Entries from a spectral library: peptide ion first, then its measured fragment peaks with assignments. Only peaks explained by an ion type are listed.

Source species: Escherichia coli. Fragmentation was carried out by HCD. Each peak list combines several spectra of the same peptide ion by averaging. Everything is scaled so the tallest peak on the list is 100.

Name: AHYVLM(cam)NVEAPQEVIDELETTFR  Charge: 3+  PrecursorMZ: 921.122
101.07 16 imm Q
102.05 13 imm E
110.07 20 imm H
120.08 22 imm F
136.08 12 imm Y
158.09 9 y1-NH3
175.12 36 y1
181.11 11 a2
198.12 19 internal PQ-CO
209.10 56 b2
226.12 95 internal PQ
245.08 15 internal DE
297.15 9 internal APQ
305.16 14 y2-NH3
322.19 13 y2
327.17 9 y5(2+)
372.17 53 b3
423.23 12 y3
426.20 11 internal EAPQ
524.28 43 y4
584.32 16 b5
653.32 46 y5
766.41 45 y6
877.44 14 y7-H2O
895.45 61 y7
992.47 9 y8-H2O
1010.48 100 y8
1123.56 78 y9
1222.63 28 y10
1351.67 18 y11
Match confidence: probable, 95%
Not ruled out: AHYVLMNVE(cam)APQEVIDELETTFR (outside chance, 5%)

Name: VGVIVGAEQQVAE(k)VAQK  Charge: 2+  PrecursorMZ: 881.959
101.07 15 imm Q
129.10 33 a2
130.09 17 y1-NH3
143.12 9 internal VA-CO
147.11 30 y1
157.10 29 b2
171.11 8 internal VA
200.10 11 internal AQ
256.17 100 b3
257.16 16 y2-H2O
258.14 21 y2-NH3
346.21 12 y3
648.30 8 y12(2+)
697.84 9 y13(2+)
745.37 16 y14-H2O(2+)
754.38 16 y14(2+)
795.41 9 y15-NH3(2+)
832.42 9 y16(2+)
872.95 12 p-H2O(2+)
873.45 21 p-NH3(2+)
1038.49 10 y9
1238.59 8 y11
1277.59 12 y12-H2O
1295.59 49 y12
1318.65 10 b13
1376.66 8 y13-H2O
1377.65 10 y13-NH3
1394.66 36 y13
1507.76 11 y14
Match confidence: secure, 99%